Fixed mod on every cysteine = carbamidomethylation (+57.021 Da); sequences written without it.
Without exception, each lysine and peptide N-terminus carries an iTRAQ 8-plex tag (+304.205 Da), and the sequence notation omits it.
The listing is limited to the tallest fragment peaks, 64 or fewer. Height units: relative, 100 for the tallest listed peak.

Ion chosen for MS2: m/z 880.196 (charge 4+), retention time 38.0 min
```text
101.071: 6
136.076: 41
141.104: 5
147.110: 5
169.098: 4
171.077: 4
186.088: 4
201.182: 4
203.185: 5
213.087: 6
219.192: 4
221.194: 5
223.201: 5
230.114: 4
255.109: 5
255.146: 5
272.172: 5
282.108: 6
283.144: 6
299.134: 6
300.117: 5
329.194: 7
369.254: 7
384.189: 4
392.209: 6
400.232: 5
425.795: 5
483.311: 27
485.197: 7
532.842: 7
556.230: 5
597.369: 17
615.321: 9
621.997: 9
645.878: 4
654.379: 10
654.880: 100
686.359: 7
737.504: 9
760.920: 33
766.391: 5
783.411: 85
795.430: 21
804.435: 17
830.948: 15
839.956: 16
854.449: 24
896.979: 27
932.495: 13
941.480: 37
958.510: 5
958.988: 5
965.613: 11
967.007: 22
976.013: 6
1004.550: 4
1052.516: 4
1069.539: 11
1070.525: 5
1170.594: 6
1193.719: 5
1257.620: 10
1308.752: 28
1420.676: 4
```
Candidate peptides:
#1 KLDVEDPDSANASFYSTQSAPASQAGPR (confidence 0.99)
Modifications: only the fixed ones; Matched intensity: 89%; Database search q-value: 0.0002; Stretches of unproven order: P7-D8, S23-Q24, P27-R28
Marked peaks:
Imm-Q: 101.071
Imm-Y: 136.076
AP internal: 169.098
AN internal: 186.088
DP internal: 213.087
TQ internal: 230.114
y2-NH3: 255.146
y2: 272.172
PDS-H2O internal: 282.108
PDS internal: 300.117
y3: 329.194
b1++: 369.254
QSAP internal: 384.189
y8++: 392.209
y4: 400.232
b2++: 425.795
b3++: 483.311
PDSAN internal: 485.197
b4++: 532.842
PDSANA internal: 556.230
b5++: 597.369
y6: 615.321
b6-H2O++: 645.878
b6++: 654.880
y7: 686.359
b1: 737.504
b8++: 760.920
y8-NH3: 766.391
y8: 783.411
b9-H2O++: 795.430
b9++: 804.435
b10-H2O++: 830.948
b10++: 839.956
y9: 854.449
b11++: 896.979
b12++: 932.495
y10: 941.480
b3: 965.613
b13-H2O++: 967.007
b13++: 976.013
y11-NH3: 1052.516
y11: 1069.539
y12: 1170.594
b5: 1193.719
y13: 1257.620
b6: 1308.752
y14: 1420.676

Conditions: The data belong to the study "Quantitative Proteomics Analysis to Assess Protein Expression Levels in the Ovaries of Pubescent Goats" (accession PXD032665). The biological material was derived from Capra hircus. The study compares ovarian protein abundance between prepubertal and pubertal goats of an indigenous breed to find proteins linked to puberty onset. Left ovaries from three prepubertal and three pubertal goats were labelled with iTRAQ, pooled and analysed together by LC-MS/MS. Protease for the digest: trypsin. Instrument used: Q Exactive HF.